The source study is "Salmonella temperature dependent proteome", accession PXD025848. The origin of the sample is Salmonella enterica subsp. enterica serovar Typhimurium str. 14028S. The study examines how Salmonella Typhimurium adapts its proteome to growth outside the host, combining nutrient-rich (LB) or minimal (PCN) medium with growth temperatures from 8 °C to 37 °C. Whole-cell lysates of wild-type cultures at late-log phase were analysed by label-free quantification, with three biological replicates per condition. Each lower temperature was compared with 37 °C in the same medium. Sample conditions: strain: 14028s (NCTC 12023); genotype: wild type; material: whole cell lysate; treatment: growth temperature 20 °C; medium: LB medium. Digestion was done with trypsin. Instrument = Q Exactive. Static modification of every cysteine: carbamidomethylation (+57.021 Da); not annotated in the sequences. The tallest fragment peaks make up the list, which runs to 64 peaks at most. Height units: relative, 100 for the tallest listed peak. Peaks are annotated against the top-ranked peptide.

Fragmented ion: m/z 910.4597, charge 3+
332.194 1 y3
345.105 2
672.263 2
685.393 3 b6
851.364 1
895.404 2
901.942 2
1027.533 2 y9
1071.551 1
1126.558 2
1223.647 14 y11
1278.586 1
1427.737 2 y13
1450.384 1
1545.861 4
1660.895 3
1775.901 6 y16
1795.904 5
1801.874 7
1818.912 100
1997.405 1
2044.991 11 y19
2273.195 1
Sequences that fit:
* NIDTKLPN(deam)GANYGFPVNTMHIVANK, probability 0.75
* NIDTKLPNGAN(deam)YGFPVNTMHIVANK, probability 0.10
Neutral mass: 2728.357 Da